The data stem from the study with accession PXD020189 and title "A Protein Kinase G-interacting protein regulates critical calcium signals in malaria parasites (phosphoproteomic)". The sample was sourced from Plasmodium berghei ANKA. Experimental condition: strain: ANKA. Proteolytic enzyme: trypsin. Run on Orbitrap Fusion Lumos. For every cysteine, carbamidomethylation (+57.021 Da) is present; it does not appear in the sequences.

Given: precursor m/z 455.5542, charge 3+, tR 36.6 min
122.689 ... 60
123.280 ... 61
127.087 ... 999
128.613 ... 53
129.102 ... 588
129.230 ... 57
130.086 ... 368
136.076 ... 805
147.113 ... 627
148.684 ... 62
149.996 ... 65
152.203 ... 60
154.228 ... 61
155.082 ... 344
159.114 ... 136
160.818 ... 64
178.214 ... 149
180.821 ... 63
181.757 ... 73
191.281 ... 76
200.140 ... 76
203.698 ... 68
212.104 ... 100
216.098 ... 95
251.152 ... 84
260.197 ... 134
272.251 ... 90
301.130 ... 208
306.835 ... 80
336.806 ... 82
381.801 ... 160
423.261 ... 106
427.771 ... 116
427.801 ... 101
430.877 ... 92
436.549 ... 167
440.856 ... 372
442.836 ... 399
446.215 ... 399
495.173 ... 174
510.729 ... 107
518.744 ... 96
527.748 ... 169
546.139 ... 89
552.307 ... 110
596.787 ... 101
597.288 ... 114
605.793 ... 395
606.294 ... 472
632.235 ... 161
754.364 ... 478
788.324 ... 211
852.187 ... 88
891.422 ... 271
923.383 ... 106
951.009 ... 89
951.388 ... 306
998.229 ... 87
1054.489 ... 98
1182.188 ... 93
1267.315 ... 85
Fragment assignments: 147.11 [y1 +K], 260.20 [y2 +I], 423.26 [y3 +Y], 552.31 [y4 +E], 754.36 [y6 +SD], 891.42 [y7 +H], 446.22 [y7 2+], 1054.49 [y8 +Y], 527.75 [y8 2+], 605.79 [y10 2+ +GV], 436.55 [y11 3+ +P], 155.08 [b2 +GP], 212.10 [b3 +G], 129.10 [y1-H2O], 130.09 [y1-NH3], 518.74 [y8-H2O 2+], 596.79 [y10-H2O 2+], 127.09 [a2], 301.13 [int. YH], 495.17 [int. SDEY], 136.08 [imm. Y], 597.29 [y10-H2O 2+ isotope], 606.29 [y10 2+ isotope]
Ranked matches: {"GPGVYHSDEYIK": 0.99}
Formula: C62H89N15O20
Calculated monoisotopic mass: 1363.6408 Da
Mass error: -0.0 ppm
Explained intensity: 63%
Bond coverage: 10 of 11
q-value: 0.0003
Organism: Plasmodium berghei
Neutral mass: 1363.641 Da